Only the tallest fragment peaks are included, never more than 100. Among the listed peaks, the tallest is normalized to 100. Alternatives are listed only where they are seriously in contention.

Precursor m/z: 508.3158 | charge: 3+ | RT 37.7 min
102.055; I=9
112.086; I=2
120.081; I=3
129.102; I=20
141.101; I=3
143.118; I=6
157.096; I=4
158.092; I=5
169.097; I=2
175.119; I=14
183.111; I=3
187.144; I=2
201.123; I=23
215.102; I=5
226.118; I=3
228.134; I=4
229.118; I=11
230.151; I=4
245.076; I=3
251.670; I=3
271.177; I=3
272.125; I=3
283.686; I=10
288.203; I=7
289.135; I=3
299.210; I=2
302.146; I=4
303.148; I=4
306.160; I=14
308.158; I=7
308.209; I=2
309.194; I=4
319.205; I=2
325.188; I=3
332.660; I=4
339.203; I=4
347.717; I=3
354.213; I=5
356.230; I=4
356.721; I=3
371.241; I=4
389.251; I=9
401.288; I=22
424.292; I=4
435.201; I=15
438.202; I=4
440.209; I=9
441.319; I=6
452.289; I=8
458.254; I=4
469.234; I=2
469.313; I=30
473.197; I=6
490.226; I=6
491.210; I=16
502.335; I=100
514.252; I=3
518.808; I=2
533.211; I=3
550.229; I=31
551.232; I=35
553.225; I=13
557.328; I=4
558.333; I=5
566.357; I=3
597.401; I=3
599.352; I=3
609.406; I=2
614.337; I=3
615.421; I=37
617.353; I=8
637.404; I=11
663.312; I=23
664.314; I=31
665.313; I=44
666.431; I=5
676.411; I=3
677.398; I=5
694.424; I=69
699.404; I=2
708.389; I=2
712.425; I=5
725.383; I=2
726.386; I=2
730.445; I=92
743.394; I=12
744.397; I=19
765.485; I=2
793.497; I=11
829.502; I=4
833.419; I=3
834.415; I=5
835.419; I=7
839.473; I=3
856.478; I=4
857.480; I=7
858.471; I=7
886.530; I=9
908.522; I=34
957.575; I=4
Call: KLNLPAGVDITIRI [high, 99%]
Error: +0.9 ppm | Bond coverage: 10 of 13 | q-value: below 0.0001 | From protein: Small ribosomal subunit protein uS10 (rpsJ, B2UMU1) | Location: 89-102 | Protein's organism: Akkermansia muciniphila | Measured neutral mass: 1521.926 Da
Interpreted peaks:
502.34 y4
730.45 y6
694.42 b7
615.42 y5
908.52 b9
469.31 b4
201.12 int DI-CO
401.29 y3
129.10 int GV-CO
229.12 int DI
637.40 b6
793.50 b8
283.69 b5++
886.53 y8
452.29 b4-NH3
288.20 y2
441.32 a4
666.43 a7
677.40 b7-NH3
712.43 y6-H2O
215.10 int VD
339.20 b3-NH3
356.23 b3
157.10 int GV
829.50 y7
957.58 y9
371.24 int TIR
228.13 int LN
272.13 int GVD
325.19 int NLP
566.36 b5
141.10 int PA-CO
347.72 b7++
226.12 int PAG
356.72 y6-H2O++
676.41 b7-H2O
251.67 y4++
597.40 y5-H2O
271.18 y2-NH3
609.41 a6
169.10 int PA
299.21 y5-H2O++
319.21 b6++
308.21 y5++
112.09 immonium R-NH3
518.81 y10-H2O++
Probable second peptide in the scan: TKLDVEGILDEMR (3+), giving y1 175.12, b2 230.15, y2 306.16, y3 435.20, y4 550.23, b5 557.33, y5 663.31, b7 743.39, y7 833.42, b8 856.48

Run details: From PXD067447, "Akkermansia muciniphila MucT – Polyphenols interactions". Organism(s): Akkermansia muciniphila ATCC BAA-835. Conditions of this sample: strain: MucT (ATCC BAA-835); material: cells; medium: basal medium; treatment: vehicle control; time: 12 h. The proteins were cleaved with trypsin. The spectra come from Orbitrap Exploris 480, and fragmentation was by HCD.